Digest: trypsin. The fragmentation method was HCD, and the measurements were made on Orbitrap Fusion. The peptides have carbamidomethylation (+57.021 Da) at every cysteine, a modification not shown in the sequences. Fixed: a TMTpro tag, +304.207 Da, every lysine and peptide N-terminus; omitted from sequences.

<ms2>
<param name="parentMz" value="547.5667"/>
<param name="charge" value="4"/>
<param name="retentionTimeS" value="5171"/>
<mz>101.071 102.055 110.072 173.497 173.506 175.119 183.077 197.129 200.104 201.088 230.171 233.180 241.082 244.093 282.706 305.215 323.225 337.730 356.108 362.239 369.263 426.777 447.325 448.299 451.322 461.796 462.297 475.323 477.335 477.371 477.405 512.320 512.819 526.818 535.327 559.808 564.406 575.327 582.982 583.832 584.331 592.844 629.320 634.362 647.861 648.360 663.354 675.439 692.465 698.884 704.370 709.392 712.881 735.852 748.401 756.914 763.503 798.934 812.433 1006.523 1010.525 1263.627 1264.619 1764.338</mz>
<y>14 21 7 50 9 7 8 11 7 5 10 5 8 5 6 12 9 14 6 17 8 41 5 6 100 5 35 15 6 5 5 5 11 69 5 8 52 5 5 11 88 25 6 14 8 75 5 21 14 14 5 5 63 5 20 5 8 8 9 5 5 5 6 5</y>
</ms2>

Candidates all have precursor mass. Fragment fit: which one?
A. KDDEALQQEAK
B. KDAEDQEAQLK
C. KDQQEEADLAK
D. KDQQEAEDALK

B, peptide KDAEDQEAQLK. Matched b and y fragment ions: 4 for A, 14 for B, 3 for C and 6 for D.

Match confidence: secure, 99%
Assigned peaks: 451.322 y1; 584.331 b5++; 648.360 b6++; 526.818 b4++; 712.881 b7++; 564.406 y2; 426.777 b2++; 462.297 b3++; 102.055 immonium E; 675.439 y3-NH3; 748.401 b8++; 692.465 y3; 101.071 immonium Q; 305.215 tag ion; 812.433 b9++; 763.503 y4; 369.263 b1++; 559.808 y7-NH3++; 183.077 internal-AE-H2O; 200.104 internal-AQ; 282.706 y2++; 575.327 b5-H2O++; 201.088 internal-AE; 704.370 b7-NH3++; 244.093 internal-DQ